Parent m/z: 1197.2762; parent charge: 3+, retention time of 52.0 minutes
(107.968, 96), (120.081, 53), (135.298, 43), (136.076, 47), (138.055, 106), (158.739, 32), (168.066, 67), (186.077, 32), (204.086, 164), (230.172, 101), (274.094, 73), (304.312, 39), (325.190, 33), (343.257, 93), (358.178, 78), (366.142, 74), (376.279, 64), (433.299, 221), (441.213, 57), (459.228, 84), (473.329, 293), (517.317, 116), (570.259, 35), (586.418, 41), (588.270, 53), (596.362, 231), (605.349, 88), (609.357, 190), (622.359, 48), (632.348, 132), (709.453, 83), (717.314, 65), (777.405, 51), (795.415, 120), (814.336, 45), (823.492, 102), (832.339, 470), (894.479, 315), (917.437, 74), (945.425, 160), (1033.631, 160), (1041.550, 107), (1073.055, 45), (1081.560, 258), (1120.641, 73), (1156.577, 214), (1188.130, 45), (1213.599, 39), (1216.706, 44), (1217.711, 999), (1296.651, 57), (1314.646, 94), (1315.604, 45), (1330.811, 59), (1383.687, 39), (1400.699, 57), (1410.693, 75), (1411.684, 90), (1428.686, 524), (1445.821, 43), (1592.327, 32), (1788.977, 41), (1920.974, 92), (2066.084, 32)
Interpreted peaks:
120.08 imm(F)
136.08 imm(Y)
230.17 whole tag
325.19 PLN internal
343.26 b1
358.18 PPY internal
376.28 y1
433.30 y2
459.23 PPYT internal
517.32 b3
588.27 PPYTE internal
596.36 y3
609.36 y9 2+
622.36 PSPLNL internal
632.35 b4
709.45 y4
717.31 PPYTEE internal
777.41 b5-H2O
795.42 b5
823.49 y5
894.48 b6
1033.63 y7
1041.55 b7
1073.06 y17-NH3 2+
1081.56 y17 2+
1120.64 y8
1156.58 b8
1213.60 b9
1217.71 y9
1296.65 b10-H2O
1314.65 b10
1330.81 y10
1400.70 a11
1410.69 b11-H2O
1411.68 b11-NH3
1428.69 b11
1445.82 y11
Peptide call: [TMT6plex]-ISSDYVFDGTNPPYTEEDIPSPLNLYGK[TMT6plex], probability 0.99
PTMs: a TMT 6/10/11-plex tag on the N-terminus and a TMT 6/10/11-plex tag on K28
Molecular formula: C158[13C]8H247N33[15N]2O53
Monoisotopic mass: 3588.7918 Da
Matched intensity: 69%
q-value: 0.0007
Organism: Rattus norvegicus
Order taken from the database: P12-E17, P22-L23

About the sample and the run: This sample is of Rattus norvegicus origin. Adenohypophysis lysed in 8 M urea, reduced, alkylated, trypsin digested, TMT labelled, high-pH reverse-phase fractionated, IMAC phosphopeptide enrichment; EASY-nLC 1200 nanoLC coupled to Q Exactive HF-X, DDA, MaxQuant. Sample conditions: material: adenohypophysis; multiplexed conditions: negative control and GnRH (gonadorelin) treated. For digestion, trypsin was used. Fragmentation mode: HCD.